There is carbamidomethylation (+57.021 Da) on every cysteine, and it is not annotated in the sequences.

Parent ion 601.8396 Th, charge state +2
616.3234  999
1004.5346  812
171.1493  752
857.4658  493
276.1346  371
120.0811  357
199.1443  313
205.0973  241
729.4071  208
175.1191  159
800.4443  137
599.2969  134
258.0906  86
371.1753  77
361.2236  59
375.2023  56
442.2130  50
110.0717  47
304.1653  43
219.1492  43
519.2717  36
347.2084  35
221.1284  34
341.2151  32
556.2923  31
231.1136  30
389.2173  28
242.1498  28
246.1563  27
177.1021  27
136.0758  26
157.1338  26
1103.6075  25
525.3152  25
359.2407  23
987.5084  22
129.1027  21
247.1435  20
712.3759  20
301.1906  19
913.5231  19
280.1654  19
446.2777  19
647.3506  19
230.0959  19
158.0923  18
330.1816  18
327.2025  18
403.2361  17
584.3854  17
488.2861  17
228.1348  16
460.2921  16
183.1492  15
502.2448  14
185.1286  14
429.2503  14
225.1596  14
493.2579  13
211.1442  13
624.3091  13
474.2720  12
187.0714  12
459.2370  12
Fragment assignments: 175.1191 y_1, 246.1563 y_2, 359.2407 y_3, 519.2717 y_4, 616.3234 y_5, 729.4071 y_6, 800.4443 y_7, 857.4658 y_8, 1004.5346 y_9, 1103.6075 y_10, 199.1443 b_2, 403.2361 b_4, 474.2720 b_5, 158.0923 y_1-NH3, 502.2448 y_4-NH3, 599.2969 y_5-NH3, 712.3759 y_6-NH3, 987.5084 y_9-NH3, 171.1493 a_2, 446.2777 a_5, 157.1338 AL-CO internal, 177.1021 FG-CO internal, 183.1492 LP-CO internal, 185.1286 AL internal, 205.0973 FG internal, 211.1442 LP internal, 219.1492 VF-CO internal, 230.0959 PC-CO internal, 242.1498 GAL internal, 247.1435 VF internal, 258.0906 PC internal, 276.1346 FGA internal, 304.1653 VFG internal, 371.1753 LPC internal, 375.2023 VFGA internal, 389.2173 FGAL internal, 442.2130 ALPC internal, 120.0811 Imm-F
Putative IDs: {"VVFGALPCLAR": "almost certain, 99%"}
Error: +0.4 ppm; Backbone bonds with an ion: 10 of 10; Order taken from the database: none

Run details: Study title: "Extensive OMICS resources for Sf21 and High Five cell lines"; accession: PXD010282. Organisms in this study: Spodoptera frugiperda and Trichoplusia ni. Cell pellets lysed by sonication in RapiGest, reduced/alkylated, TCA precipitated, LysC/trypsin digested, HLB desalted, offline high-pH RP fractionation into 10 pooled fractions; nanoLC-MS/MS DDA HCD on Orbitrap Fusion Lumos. Recorded for this sample: strain: Sf21; material: cells; extract: tryptic peptides, high pH reversed-phase prefractionated; method: MaxQuant Andromeda peak list, HCD FTMS. The digestion used trypsin. The software merged each recognised isotope cluster into one peak at charge 1.